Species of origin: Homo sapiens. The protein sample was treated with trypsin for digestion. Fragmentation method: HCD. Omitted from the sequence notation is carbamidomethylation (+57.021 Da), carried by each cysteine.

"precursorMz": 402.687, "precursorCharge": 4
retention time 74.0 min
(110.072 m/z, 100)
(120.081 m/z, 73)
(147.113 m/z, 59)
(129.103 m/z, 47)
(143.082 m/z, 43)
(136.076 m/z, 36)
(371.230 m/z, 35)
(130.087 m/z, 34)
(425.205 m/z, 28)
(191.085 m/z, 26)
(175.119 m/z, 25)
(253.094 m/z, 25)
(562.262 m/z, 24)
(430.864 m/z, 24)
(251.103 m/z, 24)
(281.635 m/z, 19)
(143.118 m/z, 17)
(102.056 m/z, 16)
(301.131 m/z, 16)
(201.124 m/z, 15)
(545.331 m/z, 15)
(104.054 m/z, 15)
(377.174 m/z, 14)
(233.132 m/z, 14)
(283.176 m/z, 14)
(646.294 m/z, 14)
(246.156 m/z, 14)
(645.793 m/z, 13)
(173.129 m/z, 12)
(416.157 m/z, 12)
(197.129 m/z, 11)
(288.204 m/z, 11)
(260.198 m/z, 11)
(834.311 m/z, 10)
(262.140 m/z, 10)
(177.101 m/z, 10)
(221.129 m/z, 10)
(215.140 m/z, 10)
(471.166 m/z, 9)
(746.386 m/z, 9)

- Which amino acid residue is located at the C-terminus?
  That is lysine (K).

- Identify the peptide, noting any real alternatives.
  VSMHDYEALHYDK, confident, 99%

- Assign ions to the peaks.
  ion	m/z
y1	147.113
y2	262.140
y3	425.205
y4	562.262
y4^2+	281.635
y6	746.386
y10^2+	645.793
y10^3+	430.864
y1-H2O	129.103
y1-NH3	130.087
int. HD	253.094
int. HY	301.131
int. HDY	416.157
int. SMHD	471.166
immonium E	102.056
immonium M	104.054
immonium H	110.072
immonium Y	136.076
y10^2+ iso1	646.294

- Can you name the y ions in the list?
  y1, y2, y3, y4, y6 and y10.

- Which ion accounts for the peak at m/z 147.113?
  Ion y1 is the peak at m/z 147.113: the last residue (K), charge 1+.

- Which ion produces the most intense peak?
  m/z 110.072 = immonium H; the immonium ion of histidine.

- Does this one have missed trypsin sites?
  No site was missed.